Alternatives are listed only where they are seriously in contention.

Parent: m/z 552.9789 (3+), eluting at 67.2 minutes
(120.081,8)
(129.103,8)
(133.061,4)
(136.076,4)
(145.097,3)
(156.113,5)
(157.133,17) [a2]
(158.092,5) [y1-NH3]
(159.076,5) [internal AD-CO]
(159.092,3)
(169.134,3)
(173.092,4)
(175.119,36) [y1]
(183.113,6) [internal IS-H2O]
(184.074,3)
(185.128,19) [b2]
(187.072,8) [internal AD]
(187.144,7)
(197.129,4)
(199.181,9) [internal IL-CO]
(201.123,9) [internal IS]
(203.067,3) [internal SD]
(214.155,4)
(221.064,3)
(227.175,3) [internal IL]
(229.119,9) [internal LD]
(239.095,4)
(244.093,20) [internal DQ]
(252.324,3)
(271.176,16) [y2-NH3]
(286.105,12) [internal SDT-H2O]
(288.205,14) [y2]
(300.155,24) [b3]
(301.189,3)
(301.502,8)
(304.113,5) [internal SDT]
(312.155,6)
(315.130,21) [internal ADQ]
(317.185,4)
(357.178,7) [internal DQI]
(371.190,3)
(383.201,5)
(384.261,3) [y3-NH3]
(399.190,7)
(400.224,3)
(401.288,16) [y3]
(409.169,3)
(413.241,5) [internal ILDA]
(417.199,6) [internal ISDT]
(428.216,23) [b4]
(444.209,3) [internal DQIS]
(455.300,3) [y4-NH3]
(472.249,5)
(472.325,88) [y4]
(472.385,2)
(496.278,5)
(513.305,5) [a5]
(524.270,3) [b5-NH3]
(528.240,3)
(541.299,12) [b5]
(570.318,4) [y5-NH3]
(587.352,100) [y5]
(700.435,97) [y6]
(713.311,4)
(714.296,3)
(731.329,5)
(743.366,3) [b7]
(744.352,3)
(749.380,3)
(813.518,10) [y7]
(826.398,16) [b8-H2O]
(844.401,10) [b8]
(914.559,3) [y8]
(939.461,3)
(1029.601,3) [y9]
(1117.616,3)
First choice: IADQISDTILDALLR
Confidence in the match: 99%
PTMs: none
Calculated mass: 1655.9094 Da
Intensity explained: 81%
Neutral mass: 1655.915 Da

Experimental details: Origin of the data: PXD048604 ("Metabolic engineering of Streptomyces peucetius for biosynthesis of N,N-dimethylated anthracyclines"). Sample organism: Streptomyces peucetius subsp. caesius. The digestion used trypsin. MS/MS on Q Exactive HF, fragmentation by HCD.